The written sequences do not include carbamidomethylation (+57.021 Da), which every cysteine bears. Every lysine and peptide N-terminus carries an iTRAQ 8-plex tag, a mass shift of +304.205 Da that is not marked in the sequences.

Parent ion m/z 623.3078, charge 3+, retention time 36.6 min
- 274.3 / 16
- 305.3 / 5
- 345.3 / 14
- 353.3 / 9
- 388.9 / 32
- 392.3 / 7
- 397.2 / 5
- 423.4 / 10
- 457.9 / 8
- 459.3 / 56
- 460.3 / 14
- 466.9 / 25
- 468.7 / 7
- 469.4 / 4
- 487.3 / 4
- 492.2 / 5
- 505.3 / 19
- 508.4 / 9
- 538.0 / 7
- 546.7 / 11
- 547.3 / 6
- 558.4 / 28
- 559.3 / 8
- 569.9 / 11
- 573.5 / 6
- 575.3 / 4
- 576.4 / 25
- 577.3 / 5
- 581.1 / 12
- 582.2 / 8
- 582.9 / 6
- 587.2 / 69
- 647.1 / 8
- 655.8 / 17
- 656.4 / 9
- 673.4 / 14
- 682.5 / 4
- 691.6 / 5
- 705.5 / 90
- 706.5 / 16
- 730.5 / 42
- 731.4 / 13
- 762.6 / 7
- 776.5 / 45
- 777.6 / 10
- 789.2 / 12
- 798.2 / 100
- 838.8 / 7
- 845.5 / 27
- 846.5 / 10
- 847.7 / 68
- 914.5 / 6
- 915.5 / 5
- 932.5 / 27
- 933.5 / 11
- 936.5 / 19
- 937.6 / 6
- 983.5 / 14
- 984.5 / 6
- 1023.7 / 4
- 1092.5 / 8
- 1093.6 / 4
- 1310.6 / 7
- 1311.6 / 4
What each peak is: {"274.3": "y2", "345.3": "y3", "353.3": "b4^2", "388.9": "b5^2", "392.3": "b1", "423.4": "y8^2", "457.9": "y9-18^2", "459.3": "y4", "460.3": "y4 M+1", "466.9": "y9^2", "505.3": "b2", "538.0": "y10-18^2", "546.7": "y10^2", "558.4": "y5", "559.3": "y5 M+1", "569.9": "b8^2", "576.4": "b3", "577.3": "b3 M+1", "647.1": "y12^2 or b10-18^2", "655.8": "b10^2", "673.4": "y6", "682.5": "y13^2", "705.5": "b4 or b11^2", "730.5": "y7", "731.4": "y7 M+1", "762.6": "b12^2", "776.5": "b5", "777.6": "b5 M+1", "789.2": "b13-18^2", "798.2": "b13^2", "845.5": "y8", "846.5": "y8 M+1", "847.7": "b14^2", "914.5": "y9-18", "932.5": "y9", "933.5": "y9 M+1", "936.5": "b6", "937.6": "b6 M+1", "1023.7": "b7", "1092.5": "y10", "1093.6": "y10 M+1", "1310.6": "b10", "1311.6": "b10 M+1"}
ID: SLAEACSDGDVNAVR
Posterior probability: 99%
Modifications: only the fixed ones; Molecular formula: C68[13C]7H126N23[15N]O29S; Mass error: -1.8 ppm; Matched intensity: 81%; Cleavages seen: 14 of 14; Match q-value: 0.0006; Observed mass: 1866.902 Da

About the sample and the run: Organism(s): Rattus rattus. Digestion: trypsin. Acquired on LTQ Orbitrap Velos with CID. Low-resolution MS/MS; allow 0.5 m/z on fragment masses.